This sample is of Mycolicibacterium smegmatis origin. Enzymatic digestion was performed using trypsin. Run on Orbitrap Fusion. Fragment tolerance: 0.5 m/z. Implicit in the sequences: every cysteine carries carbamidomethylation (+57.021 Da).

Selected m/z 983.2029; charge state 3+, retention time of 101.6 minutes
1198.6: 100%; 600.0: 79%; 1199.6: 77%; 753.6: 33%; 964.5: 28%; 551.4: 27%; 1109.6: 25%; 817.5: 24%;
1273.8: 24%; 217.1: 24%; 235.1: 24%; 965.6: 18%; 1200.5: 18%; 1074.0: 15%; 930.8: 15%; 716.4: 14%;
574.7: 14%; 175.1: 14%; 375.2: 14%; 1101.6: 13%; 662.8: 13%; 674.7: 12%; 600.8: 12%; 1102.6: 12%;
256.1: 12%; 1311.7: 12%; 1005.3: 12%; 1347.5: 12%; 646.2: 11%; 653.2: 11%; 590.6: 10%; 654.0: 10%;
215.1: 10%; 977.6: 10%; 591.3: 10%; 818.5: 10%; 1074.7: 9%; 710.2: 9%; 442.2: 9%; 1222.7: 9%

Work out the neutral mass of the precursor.
The m/z less the proton mass (1.00728), all multiplied by 3, is 2946.587 Da.

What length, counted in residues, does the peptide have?
A total of 27 residues.

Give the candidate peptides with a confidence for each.
- TGPFGGTIAHGLLTLSLLPHFTHQLYR, probability 99%

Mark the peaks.
y1 175.1 | y5 716.4 | y6 817.5 | y7 964.5 | y8 1101.6 | y8^2 551.4 | y9 1198.6 | y9^2 600.0 | y10 1311.7 | y17^2 1005.3 | y18^2 1074.0 | y25^3 930.8 | b3 256.1 | b12 1109.6 | b13 1222.7 | b5-H2O 442.2 | b16-H2O^2 753.6 | a4 375.2 | b15-H2O^2 or y18-H2O^3 710.2 | precursor-H2O^3 977.6 | y6+i 818.5 | y7+i 965.6 | y9+i 1199.6

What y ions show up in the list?
y1, y5, y6, y7, y8, y9, y10, y17, y18 and y25.